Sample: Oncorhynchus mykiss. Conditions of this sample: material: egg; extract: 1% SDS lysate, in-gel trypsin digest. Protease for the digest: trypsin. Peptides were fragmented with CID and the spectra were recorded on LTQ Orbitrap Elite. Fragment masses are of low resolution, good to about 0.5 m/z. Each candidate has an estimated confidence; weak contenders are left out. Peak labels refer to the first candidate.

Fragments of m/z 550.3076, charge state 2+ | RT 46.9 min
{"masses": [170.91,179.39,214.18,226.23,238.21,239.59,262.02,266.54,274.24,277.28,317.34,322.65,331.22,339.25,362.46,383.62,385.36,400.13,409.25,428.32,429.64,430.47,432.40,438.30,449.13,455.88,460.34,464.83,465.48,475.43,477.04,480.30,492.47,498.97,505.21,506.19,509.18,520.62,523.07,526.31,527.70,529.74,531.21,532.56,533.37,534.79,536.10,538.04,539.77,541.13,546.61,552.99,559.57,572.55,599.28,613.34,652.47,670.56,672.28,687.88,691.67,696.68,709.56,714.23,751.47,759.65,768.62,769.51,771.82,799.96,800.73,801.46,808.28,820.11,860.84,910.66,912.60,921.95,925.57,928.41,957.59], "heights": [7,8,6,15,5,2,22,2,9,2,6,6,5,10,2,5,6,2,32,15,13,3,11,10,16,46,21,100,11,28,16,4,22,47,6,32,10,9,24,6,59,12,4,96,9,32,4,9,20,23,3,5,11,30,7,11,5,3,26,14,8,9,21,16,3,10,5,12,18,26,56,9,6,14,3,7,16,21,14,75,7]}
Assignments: [(274.24, "y2"), (331.22, "y3"), (672.28, "y6"), (957.59, "y9"), (214.18, "b3"), (428.32, "b5"), (769.51, "b8"), (925.57, "b10"), (523.07, "b6-H2O"), (808.28, "b9-H2O"), (400.13, "a5")]
Match: AAADVLEVGVR
Confidence: 90%
Modified residues: none
Elemental formula: C47H82N14O16
Monoisotopic mass: 1098.6033 Da
Precursor error: -2.4 ppm
Matched intensity: 9%
Bonds covered: 6 of 10
Precursor neutral mass: 1098.601 Da